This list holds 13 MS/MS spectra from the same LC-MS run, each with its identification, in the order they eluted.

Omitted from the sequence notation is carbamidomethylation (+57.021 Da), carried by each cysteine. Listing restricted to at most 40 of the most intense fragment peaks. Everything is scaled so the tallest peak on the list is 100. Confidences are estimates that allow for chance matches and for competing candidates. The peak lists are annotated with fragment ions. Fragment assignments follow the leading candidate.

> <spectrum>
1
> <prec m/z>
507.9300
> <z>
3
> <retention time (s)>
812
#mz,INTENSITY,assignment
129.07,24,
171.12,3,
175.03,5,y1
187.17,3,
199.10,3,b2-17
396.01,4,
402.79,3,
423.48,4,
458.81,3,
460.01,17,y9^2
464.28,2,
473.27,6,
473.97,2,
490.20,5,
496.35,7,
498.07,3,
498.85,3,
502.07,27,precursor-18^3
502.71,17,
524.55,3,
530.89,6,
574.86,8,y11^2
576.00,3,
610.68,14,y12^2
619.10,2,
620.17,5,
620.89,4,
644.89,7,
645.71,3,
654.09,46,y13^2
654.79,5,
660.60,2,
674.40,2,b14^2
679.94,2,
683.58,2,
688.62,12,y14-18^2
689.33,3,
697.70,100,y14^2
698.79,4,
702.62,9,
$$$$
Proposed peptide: KSSATEGPSGAAFRR
Assignment confidence: 0.99

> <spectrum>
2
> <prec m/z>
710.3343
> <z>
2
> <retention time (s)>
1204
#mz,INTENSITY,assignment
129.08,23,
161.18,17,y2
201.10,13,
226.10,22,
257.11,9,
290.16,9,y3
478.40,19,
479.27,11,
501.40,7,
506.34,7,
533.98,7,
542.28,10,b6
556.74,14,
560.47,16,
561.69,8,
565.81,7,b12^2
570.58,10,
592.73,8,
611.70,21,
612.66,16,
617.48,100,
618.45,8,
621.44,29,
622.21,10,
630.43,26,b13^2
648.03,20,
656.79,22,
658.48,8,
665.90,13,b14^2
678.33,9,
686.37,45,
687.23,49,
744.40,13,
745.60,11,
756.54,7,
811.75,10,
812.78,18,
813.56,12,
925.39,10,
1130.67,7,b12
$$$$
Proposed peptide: GKDSGPTSVETAEAA
Assignment confidence: 0.90

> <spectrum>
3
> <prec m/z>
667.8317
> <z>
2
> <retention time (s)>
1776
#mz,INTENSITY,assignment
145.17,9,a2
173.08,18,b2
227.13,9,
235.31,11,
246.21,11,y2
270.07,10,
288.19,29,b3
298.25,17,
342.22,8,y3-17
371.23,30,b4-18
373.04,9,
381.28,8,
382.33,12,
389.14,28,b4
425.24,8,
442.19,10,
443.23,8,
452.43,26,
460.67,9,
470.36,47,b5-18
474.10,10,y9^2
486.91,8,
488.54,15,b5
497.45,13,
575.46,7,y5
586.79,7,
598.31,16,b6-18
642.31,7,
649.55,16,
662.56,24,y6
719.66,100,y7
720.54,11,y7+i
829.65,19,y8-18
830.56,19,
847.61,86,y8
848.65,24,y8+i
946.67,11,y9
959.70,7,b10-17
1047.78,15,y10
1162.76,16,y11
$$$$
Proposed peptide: TADTVQGSTDLAR
Assignment confidence: 0.99

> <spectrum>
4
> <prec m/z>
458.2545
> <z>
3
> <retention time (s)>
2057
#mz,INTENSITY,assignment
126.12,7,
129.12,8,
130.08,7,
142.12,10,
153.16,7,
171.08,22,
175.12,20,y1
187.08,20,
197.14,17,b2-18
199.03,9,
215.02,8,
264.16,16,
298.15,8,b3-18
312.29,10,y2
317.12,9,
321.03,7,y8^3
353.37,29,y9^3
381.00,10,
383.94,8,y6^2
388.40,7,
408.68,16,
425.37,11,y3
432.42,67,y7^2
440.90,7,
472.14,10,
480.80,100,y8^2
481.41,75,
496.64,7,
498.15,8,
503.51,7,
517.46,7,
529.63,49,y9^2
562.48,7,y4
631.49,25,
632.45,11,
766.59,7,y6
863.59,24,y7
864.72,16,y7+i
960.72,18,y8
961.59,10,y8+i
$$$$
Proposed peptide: ITTPPPGFHLHR
Assignment confidence: 0.99

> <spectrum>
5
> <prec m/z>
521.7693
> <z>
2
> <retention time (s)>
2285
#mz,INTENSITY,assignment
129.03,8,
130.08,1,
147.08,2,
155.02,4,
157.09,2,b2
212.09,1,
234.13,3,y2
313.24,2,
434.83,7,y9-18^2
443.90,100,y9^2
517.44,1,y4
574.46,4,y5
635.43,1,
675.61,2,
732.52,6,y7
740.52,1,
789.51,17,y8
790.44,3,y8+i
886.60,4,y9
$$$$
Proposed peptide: GVPGGTGPWSK
Assignment confidence: 0.99

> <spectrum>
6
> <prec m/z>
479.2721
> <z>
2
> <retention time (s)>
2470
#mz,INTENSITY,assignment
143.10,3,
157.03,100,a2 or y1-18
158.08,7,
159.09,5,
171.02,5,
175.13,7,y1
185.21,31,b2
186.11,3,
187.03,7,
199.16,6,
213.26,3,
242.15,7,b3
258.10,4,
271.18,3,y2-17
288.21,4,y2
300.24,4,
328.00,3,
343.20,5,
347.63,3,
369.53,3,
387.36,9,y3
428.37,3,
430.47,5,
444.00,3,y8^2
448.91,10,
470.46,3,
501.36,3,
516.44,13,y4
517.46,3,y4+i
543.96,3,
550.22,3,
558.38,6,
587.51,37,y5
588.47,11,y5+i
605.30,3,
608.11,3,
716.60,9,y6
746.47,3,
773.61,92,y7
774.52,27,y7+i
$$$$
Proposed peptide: ALGEAEVLR
Assignment confidence: 0.99

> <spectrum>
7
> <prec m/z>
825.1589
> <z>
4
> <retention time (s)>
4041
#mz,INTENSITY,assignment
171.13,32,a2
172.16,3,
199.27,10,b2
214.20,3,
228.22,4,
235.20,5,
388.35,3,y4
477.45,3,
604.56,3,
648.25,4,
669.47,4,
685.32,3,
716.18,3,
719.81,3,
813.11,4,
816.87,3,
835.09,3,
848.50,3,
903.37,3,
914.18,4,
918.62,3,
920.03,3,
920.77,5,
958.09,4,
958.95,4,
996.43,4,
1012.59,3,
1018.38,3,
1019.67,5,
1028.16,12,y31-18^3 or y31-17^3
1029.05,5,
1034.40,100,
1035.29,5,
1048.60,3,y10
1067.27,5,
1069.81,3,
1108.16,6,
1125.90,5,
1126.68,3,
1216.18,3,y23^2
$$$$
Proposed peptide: VVGGLDAAIAHIEANGSHHTDAIITDDTDAAAR
Assignment confidence: 0.90

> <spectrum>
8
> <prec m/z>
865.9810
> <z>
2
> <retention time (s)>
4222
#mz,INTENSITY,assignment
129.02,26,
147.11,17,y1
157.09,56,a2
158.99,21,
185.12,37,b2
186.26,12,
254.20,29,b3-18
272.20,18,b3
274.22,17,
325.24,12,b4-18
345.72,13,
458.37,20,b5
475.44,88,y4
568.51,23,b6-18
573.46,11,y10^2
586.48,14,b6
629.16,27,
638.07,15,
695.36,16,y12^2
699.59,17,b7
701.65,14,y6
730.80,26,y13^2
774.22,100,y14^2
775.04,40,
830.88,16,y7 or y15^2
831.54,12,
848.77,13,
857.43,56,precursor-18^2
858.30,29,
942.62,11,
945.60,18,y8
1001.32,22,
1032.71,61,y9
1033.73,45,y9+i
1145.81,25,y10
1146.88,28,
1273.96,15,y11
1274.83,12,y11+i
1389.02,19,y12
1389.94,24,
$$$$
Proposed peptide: ALSADQLSDELISLKK
Assignment confidence: 0.99

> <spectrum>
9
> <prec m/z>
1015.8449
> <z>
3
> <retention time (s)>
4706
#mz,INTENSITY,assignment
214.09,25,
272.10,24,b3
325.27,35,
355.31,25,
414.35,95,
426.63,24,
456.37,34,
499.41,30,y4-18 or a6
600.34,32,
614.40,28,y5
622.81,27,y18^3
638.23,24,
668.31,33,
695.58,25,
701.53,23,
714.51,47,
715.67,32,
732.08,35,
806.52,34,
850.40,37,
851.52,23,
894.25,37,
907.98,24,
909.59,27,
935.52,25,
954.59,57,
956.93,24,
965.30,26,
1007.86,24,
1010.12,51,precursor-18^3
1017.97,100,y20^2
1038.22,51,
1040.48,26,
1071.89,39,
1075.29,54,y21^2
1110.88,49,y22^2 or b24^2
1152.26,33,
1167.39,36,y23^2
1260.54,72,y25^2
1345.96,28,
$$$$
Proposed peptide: EAAAALGEIADPAAQAGLEGIANDPDPDVRK
Assignment confidence: 0.90

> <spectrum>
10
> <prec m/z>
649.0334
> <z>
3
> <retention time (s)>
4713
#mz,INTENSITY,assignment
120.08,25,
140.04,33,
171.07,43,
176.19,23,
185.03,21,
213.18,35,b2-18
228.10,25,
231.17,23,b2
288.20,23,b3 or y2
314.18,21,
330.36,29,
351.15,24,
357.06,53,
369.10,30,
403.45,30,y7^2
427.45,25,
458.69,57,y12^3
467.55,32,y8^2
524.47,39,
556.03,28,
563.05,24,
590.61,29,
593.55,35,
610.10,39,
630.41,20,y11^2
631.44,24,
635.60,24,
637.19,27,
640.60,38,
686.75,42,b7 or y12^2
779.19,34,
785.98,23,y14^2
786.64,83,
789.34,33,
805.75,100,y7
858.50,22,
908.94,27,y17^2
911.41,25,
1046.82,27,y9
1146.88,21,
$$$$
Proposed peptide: ETGSPTLNVLQPVHALLR
Assignment confidence: 0.90

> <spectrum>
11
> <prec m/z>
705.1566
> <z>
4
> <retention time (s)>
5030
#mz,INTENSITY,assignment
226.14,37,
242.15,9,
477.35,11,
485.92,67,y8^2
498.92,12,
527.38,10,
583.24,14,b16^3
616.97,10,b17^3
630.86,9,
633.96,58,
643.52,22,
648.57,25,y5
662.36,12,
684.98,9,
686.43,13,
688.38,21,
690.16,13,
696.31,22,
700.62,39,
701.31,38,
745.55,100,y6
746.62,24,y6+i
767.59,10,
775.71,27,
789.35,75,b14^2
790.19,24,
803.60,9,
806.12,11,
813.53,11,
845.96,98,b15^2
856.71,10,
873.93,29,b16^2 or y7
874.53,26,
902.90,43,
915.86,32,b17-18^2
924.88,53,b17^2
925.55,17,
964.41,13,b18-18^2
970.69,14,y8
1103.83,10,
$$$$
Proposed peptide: SQVDIRPVRDVTPLLGTPQPFQILK
Assignment confidence: 0.90

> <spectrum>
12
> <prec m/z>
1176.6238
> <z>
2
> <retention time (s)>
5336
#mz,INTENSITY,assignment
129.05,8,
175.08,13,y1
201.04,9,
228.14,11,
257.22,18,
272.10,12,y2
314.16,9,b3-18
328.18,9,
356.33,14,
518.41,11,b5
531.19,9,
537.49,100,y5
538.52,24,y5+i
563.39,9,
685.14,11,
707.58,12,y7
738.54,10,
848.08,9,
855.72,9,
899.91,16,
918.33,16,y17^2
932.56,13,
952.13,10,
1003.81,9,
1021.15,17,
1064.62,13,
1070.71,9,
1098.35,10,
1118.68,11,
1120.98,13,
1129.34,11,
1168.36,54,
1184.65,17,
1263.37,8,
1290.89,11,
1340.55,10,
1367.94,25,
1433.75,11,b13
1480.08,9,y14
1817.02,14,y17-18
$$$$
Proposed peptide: EMAADNKLLGQFDLVGIPPAPR
Assignment confidence: 0.90

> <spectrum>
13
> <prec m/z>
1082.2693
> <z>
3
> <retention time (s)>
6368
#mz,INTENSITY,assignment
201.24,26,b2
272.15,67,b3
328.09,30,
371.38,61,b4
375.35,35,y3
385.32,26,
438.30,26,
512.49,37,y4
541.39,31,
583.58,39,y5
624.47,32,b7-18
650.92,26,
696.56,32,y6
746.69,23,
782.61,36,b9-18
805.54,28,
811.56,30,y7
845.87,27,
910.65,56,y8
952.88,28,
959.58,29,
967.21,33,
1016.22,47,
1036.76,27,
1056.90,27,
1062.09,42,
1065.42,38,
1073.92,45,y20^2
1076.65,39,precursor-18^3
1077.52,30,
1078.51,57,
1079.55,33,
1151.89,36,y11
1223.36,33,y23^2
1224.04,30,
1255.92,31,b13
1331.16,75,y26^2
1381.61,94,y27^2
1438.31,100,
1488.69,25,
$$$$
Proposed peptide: SLAVLTGSAEAVRPIASLDELAGLVDLAHLSR
Assignment confidence: 0.90

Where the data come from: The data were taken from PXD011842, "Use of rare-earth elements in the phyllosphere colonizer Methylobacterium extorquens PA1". The sample was taken from Methylorubrum extorquens PA1. The protein sample was treated with trypsin for digestion. Note that the data were acquired on Orbitrap Fusion with HCD fragmentation. Low-resolution MS/MS; allow 0.5 m/z on fragment masses.